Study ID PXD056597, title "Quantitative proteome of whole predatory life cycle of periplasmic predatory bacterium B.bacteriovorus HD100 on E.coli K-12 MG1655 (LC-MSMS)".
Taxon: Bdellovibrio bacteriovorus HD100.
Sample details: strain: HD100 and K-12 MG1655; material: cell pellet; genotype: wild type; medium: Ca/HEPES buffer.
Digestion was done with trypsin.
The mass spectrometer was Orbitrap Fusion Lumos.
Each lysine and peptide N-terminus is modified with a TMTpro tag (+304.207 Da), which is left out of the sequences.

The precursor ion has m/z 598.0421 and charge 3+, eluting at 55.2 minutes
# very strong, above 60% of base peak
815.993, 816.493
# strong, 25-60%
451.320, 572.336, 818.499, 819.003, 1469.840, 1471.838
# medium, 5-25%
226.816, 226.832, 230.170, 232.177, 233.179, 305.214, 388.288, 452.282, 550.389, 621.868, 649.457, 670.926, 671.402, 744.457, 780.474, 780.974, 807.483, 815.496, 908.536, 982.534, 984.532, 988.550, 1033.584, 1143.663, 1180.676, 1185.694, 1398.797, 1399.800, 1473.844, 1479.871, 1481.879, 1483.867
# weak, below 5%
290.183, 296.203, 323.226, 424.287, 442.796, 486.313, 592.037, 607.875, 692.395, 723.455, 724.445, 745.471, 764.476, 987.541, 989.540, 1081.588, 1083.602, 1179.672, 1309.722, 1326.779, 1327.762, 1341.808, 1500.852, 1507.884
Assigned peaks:
intact tag	305.214
a1	424.287
b2 2+	442.796
y1	451.320
b1	452.282
b3 2+	486.313
y2	550.389
b5 2+	572.336
parent-H2O 3+	592.037
b6 2+	621.868
y3	649.457
y7 2+	670.926
b7 2+	671.402
y4	764.476
y6	908.536
b5	1143.663
b7	1341.808
Top candidate: FKSGDVVK
Reliability: high
Formula: C64[13C]21H141N13[15N]6O21 | Monoisotopic mass: 1791.1076 Da | Mass error: -1.7 ppm | Explained intensity: 26% | Measured neutral mass: 1791.104 Da | Order not fixed by the main ion series: none